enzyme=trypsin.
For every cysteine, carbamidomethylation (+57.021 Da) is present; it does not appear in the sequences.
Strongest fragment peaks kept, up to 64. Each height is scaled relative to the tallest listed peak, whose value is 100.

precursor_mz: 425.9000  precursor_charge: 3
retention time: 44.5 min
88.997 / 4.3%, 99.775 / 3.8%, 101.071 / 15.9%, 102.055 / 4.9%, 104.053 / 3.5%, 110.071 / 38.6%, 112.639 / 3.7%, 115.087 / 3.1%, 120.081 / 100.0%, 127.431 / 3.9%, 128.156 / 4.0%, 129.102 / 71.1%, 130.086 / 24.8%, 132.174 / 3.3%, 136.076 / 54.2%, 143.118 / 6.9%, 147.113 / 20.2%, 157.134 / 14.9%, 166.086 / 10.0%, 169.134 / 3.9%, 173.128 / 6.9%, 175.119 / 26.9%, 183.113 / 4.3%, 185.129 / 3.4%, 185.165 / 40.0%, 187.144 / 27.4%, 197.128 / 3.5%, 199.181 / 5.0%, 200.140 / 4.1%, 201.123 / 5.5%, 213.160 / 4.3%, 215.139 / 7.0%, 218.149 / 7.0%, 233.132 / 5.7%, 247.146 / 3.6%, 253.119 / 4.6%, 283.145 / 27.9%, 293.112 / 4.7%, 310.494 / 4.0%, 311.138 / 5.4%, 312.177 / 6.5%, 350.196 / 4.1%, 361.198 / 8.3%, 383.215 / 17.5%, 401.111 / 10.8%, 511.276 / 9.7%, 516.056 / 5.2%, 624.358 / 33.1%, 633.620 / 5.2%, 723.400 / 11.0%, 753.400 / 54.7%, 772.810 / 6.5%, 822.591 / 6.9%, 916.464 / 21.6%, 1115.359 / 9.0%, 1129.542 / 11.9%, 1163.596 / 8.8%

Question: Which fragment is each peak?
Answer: y1 175.119 | y2 312.177 | y3 383.215 | y4 511.276 | y5 624.358 | y6 753.400 | y7 916.464 | b2 213.160 | a2 185.165 | internal VF 247.146 | internal FY-CO 283.145 | internal YE 293.112 | internal FY 311.138 | imm. Q 101.071 | imm. E 102.055 | imm. H 110.071 | imm. F 120.081 | imm. Y 136.076

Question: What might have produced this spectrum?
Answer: IVFYELQAHR
Assignment confidence: 0.99